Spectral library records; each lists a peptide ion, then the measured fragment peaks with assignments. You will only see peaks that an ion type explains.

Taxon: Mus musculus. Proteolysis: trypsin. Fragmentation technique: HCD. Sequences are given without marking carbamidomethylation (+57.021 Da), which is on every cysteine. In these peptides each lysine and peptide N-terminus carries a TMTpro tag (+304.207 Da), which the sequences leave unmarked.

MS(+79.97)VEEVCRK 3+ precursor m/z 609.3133
305.215 / 19 intact tag
433.765 / 15 y4++
436.256 / 8 b1
451.321 / 29 y1
498.286 / 13 y5++
505.278 / 9 b2-H3PO4
576.654 / 100 parent-H3PO4+++
750.427 / 10 y3-NH3
862.431 / 10 b5-H3PO4
Match probability: 99%

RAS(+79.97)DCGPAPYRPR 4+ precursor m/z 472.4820
175.120 / 14 y1
231.162 / 9 b1++
272.172 / 16 y2
301.192 / 10 b3-H3PO4++
336.186 / 17 y5-NH3++
344.699 / 24 y5++
358.705 / 24 b4-H3PO4++
428.744 / 21 y7++
447.988 / 100 parent-H3PO4++++
448.238 / 65 parent-H3PO4++++ iso1
457.255 / 30 y8++
467.231 / 40 b6-H3PO4++
516.220 / 21 b6++
537.271 / 63 y9++
551.278 / 23 b8-H3PO4++
574.311 / 21 y4-NH3
629.295 / 9 y11-H3PO4++
664.813 / 14 y12-H3PO4++
671.364 / 66 a3
688.390 / 27 y5
742.401 / 13 y6-NH3
Match probability: 99%

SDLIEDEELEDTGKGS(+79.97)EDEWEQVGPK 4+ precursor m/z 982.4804
159.092 / 13 immonium W
240.099 / 4 internal EQ-H2O
245.078 / 13 internal ED
258.109 / 4 internal EQ
274.691 / 11 y2++
303.202 / 4 y3++
305.215 / 11 intact tag
316.130 / 5 internal EW
356.110 / 5 internal EDE-H2O
374.121 / 9 internal EDE
392.248 / 4 b1
451.321 / 33 y1
507.275 / 20 b2
548.374 / 56 y2
605.396 / 100 y3
620.359 / 36 b3
704.465 / 21 y4
733.444 / 42 b4
815.498 / 5 y5-NH3
832.524 / 4 y5
862.486 / 25 b5
977.513 / 23 b6
1078.567 / 5 a7
1092.067 / 9 b14++
1106.556 / 13 b7
1235.600 / 21 b8
1348.684 / 5 b9
Match probability: 90%
Also possible: SDLIEDEELEDT(+79.97)GKGSEDEWEQVGPK | 5%

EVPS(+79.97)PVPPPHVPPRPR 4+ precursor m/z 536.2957
110.072 / 5 immonium H
195.113 / 6 internal PP
235.120 / 17 internal PH
237.135 / 5 internal HV
311.694 / 7 y5++
319.192 / 7 y8+++
334.188 / 5 internal PHV
351.543 / 21 y9+++
383.894 / 18 y10+++
406.263 / 5 a1
429.758 / 9 y7++
431.241 / 7 internal PPHV
434.260 / 50 b1
478.284 / 42 y8++
505.332 / 13 a2
518.298 / 7 y9-NH3++
526.811 / 62 y9++
528.294 / 8 internal PPPHV
533.327 / 100 b2
566.825 / 6 y10-NH3++
575.337 / 83 y10++
605.354 / 11 y5-NH3
622.380 / 52 y5
699.401 / 21 b4-H3PO4
721.449 / 10 y6
858.508 / 5 y7
895.524 / 7 b6-H3PO4
955.560 / 20 y8
Match probability: 99%

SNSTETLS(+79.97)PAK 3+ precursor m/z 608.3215
305.215 / 13 intact tag
310.209 / 48 y3++
344.720 / 44 y4-H3PO4++
392.247 / 12 b1
401.262 / 21 y5-H3PO4++
451.321 / 100 y1
506.290 / 26 b2
522.358 / 94 y2
565.328 / 8 a3
575.312 / 16 b3-H2O
575.662 / 11 parent-H3PO4+++
593.322 / 34 b3
619.411 / 63 y3
676.359 / 27 b4-H2O
688.432 / 27 y4-H3PO4
694.370 / 40 b4
795.418 / 15 a5
801.516 / 21 y5-H3PO4
805.402 / 9 b5-H2O
823.413 / 79 b5
902.564 / 10 y6-H3PO4
906.450 / 25 b6-H2O
924.460 / 37 b6
1106.566 / 23 b8-H3PO4
Match probability: 99%